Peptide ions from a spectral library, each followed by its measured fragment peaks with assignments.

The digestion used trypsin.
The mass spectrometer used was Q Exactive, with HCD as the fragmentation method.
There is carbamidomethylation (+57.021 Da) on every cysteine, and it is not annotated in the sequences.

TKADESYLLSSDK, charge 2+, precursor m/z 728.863
129.103 100 y1-H2O
130.086 7 y1-NH3
136.076 11 immonium Y
147.113 15 y1
155.118 5
160.188 5
230.150 16 b2
246.962 5
251.102 7 SY internal
262.140 7 y2
301.103 6
349.174 7 y3
436.204 21 y4
442.766 6
470.453 10
549.295 12 y5
662.376 7 y6
745.404 7
912.469 9 y8
941.000 6
1041.521 8 y9
1156.544 8 y10
1157.531 10
1227.583 31 y11
Conf.: 0.99

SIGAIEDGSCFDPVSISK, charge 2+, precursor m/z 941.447
120.081 22 immonium F
129.102 21 y1-H2O
130.086 9 y1-NH3
147.113 17 y1
152.223 7
169.134 8 PV-CO internal
171.113 8 IG internal
173.128 78 a2
175.119 11
197.128 17 PV internal
201.123 50 b2
209.093 8
212.102 12
213.087 9 DP internal
214.155 8
215.138 11 IE-CO internal
227.139 9
234.145 44 y2
240.135 9 b3-H2O
242.149 20 IGA internal
243.133 13 IE internal
258.145 78 b3
261.124 8
266.149 13 PVS-H2O internal
277.085 12
283.175 8
284.160 23 PVS internal
301.187 30 a4
310.215 7
311.172 28 b4-H2O
312.154 10 DPV internal
329.182 63 b4
345.136 11
347.230 10 y3
348.122 17
353.109 9
358.162 14 IED internal
369.252 9
375.211 8
379.234 10
414.272 7
423.133 11 CFD internal
424.257 13 b5-H2O
434.260 41 y4
473.165 9
506.730 7
630.382 100 y6
745.404 13 y7
836.391 13
892.480 9 y8
956.568 14
1030.405 9
1030.589 35
1031.618 20
1052.503 8 y9
1087.132 7
1090.653 9
1101.633 17
1196.561 25 y11
1238.629 8
1241.695 14
1311.584 19 y12
1440.634 18 y13
1441.600 10
Conf.: 0.99